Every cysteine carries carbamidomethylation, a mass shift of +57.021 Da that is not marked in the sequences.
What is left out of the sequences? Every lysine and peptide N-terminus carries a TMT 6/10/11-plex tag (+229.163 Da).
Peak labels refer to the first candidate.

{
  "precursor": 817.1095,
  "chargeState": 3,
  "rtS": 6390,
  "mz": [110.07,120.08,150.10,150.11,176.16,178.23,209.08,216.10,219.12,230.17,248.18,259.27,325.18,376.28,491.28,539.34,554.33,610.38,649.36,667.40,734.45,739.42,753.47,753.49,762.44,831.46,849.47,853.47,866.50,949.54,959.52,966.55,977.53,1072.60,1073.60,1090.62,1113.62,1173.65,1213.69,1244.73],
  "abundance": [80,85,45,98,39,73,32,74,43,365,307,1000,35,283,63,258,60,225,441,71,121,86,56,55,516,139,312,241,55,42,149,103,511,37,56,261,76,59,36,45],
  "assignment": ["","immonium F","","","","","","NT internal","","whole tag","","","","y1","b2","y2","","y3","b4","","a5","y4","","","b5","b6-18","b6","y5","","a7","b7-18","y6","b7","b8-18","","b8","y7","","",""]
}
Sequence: FNTGISQLM[Oxidation]VFINEAYK
Chance of being right: 99%
Modified residues: oxidation on M9; Error: -2.5 ppm; Share of listed intensity explained: 66%; Bonds covered: 13 of 16; Protein: Leucine--tRNA ligase (leuS, P36430); Position in protein: 673-689; Neutral mass: 2448.307 Da

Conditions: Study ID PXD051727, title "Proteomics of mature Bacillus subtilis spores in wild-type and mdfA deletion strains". The sample is from Bacillus subtilis PY79. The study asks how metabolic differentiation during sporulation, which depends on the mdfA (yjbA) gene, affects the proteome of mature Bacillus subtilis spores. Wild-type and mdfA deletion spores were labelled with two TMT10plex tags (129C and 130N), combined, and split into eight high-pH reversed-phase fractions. The sample: strain: PY79; material: mature spores; extract: high pH reversed-phase peptide fraction; fraction: 8. Protease for the digest: trypsin. The mass spectrometer used for acquisition was Orbitrap Fusion.